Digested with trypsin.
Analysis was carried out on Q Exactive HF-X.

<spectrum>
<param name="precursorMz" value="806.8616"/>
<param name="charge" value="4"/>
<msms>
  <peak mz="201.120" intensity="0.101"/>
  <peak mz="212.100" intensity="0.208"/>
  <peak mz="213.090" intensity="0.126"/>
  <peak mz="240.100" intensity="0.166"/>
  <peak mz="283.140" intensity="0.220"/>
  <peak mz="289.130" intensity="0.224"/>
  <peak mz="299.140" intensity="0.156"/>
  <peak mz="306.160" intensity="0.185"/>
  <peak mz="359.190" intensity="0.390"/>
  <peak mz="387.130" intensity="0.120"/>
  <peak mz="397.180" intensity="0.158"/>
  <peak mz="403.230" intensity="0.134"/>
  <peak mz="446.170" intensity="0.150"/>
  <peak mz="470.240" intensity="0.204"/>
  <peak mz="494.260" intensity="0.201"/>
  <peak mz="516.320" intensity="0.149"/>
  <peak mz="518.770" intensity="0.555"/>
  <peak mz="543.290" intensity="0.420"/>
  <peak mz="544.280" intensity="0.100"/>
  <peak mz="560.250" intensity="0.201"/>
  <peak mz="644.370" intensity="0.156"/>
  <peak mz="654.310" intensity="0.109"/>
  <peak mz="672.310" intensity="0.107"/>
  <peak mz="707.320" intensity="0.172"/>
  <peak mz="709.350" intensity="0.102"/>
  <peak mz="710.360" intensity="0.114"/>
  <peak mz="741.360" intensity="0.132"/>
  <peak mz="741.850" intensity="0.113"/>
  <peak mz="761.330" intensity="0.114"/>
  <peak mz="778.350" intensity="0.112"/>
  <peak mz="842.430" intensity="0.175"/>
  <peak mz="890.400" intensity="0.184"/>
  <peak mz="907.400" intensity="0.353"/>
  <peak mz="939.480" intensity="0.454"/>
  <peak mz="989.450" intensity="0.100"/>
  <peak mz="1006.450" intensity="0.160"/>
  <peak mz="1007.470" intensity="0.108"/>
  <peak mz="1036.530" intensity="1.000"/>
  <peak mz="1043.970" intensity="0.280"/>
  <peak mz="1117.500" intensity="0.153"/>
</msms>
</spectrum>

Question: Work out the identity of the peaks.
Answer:
359.190	y3
672.310	y6
842.430	y8
939.480	y9
470.240	y9++
1036.530	y10
518.770	y10++
741.360	y14++
212.100	b2
283.140	b3
397.180	b4
560.250	b5
707.320	b6
778.350	b7
907.400	b8
1006.450	b9
654.310	y6-H2O
709.350	y14-CH4SO++
761.330	b7-NH3
989.450	b9-NH3
1117.500	b10-H2O
446.170	int PSNM[Oxidation]
494.260	int PPGIE

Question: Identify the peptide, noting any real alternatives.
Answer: {"NPANYFAEVEQM[Oxidation]AFDPSNM[Oxidation]PPGIEPSPDK": 0.99}

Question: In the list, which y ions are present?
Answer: y3, y6, y8, y9, y10 and y14.

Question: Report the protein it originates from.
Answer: Catalase (Cat, P04762), residues 321 to 349.